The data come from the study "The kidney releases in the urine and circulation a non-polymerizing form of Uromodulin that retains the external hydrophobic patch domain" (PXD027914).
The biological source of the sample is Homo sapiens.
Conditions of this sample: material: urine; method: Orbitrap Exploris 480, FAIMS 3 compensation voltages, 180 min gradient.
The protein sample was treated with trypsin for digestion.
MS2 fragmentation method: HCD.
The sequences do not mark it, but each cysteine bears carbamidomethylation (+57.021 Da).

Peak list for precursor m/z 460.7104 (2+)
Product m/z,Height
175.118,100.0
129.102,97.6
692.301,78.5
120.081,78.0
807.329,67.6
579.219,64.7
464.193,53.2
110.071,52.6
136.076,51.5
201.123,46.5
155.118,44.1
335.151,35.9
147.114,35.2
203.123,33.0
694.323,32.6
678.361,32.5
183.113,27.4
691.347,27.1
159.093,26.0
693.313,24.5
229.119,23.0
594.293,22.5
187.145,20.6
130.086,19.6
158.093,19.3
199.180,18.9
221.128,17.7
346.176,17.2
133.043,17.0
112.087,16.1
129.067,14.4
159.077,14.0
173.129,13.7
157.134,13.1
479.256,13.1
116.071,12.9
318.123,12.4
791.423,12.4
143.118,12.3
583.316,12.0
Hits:
1. LDIDECR 99%
Mods: only the fixed ones | Chemical formula: C36H61N11O15S | Bonds covered: 6 of 6 | Protein match: Fibulin-5 (FBLN5, Q9UBX5) | Taxon: Homo sapiens | Neutral mass: 919.406 Da | Termini: one end was not made by the enzyme | Stretches of unproven order: none
Ion assignments: 175.118 [y1]; 335.151 [y2]; 464.193 [y3]; 579.219 [y4]; 692.301 [y5]; 807.329 [y6]; 229.119 [b2]; 158.093 [y1-NH3]; 318.123 [y2-NH3]; 201.123 [a2]; 112.087 [imm(R-NH3)]; 133.043 [imm(C(cam))]